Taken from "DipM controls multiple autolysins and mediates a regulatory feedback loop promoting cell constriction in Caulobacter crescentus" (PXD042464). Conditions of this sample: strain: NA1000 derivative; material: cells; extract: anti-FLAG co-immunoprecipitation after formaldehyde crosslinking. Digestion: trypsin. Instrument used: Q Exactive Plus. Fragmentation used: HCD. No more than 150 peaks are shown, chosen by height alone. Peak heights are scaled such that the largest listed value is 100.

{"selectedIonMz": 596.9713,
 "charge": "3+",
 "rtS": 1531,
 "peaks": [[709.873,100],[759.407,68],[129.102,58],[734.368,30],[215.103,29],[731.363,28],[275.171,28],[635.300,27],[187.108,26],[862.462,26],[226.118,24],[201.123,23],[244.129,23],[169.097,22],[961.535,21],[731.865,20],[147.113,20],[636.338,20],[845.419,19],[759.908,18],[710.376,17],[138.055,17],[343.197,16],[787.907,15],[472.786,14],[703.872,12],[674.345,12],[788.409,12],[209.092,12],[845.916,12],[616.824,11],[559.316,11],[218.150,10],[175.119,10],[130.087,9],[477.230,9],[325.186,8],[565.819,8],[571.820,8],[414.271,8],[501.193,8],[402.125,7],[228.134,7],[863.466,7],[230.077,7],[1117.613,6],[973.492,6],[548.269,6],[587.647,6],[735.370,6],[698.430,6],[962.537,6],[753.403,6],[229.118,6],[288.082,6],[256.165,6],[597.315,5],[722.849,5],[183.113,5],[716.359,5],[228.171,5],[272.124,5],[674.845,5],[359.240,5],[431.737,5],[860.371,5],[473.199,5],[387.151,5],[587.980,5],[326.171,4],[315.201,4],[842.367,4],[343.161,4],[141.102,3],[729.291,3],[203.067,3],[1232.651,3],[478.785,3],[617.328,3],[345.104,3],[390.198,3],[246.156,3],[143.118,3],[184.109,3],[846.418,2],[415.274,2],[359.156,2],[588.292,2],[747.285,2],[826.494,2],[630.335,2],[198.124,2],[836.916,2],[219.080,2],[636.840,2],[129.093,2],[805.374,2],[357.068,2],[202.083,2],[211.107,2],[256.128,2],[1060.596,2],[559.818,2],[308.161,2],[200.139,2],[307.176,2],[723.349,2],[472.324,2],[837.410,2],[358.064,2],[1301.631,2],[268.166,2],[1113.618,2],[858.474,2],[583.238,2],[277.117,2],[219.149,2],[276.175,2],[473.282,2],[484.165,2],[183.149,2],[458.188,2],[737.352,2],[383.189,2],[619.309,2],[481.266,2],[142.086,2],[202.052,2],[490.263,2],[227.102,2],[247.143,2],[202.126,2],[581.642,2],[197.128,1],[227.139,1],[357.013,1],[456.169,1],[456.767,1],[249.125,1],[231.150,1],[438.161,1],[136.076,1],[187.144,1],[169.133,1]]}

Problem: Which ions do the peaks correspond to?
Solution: 147.113 [y_1 +K], 218.150 [y_2 +A], 275.171 [y_3 +G], 390.198 [y_4 +D], 477.230 [y_5 +S], 548.269 [y_6 +A], 635.300 [y_7 +S], 734.368 [y_8 +V], 862.462 [y_9 +K], 431.737 [y_9++], 961.535 [y_10 +V], 481.266 [y_10++], 1060.596 [y_11 +V], 1117.613 [y_12 +G], 559.316 [y_12++], 1232.651 [y_13 +D], 616.824 [y_13++], 674.345 [y_14++ +D], 731.363 [y_15++ +N], 787.907 [y_16++ +I], 845.419 [y_17++ +D], 215.103 [b_2 +VD], 129.102 [y_1-H2O], 130.087 [y_1-NH3], 200.139 [y_2-H2O], 201.123 [y_2-NH3], 716.359 [y_8-H2O], 722.849 [y_15-NH3++], 836.916 [y_17-NH3++], 187.108 [a_2], 256.165 [int. GVV], 272.124 [int. DGV], 288.082 [int. DDG], 315.201 [int. KVS], 343.161 [int. DIN], 345.104 [int. NDD], 387.151 [int. DDGV], 402.125 [int. NDDG], 414.271 [int. VKVS], 458.188 [int. DIND], 202.126 [y_2-NH3 isotope], 276.175 [y_3 isotope], 415.274 [int. VKVS isotope], 559.818 [y_12++ isotope], 617.328 [y_13++ isotope], 674.845 [y_14++ isotope], 723.349 [y_15-NH3++ isotope], 731.865 [y_15++ isotope], 735.370 [y_8 isotope], 788.409 [y_16++ isotope], 845.916 [y_17++ isotope], 846.418 [y_17++ 2nd isotope], 863.466 [y_9 isotope], 962.537 [y_10 isotope]

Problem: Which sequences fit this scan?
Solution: VDINDDGVVKVSASDGAK - 99%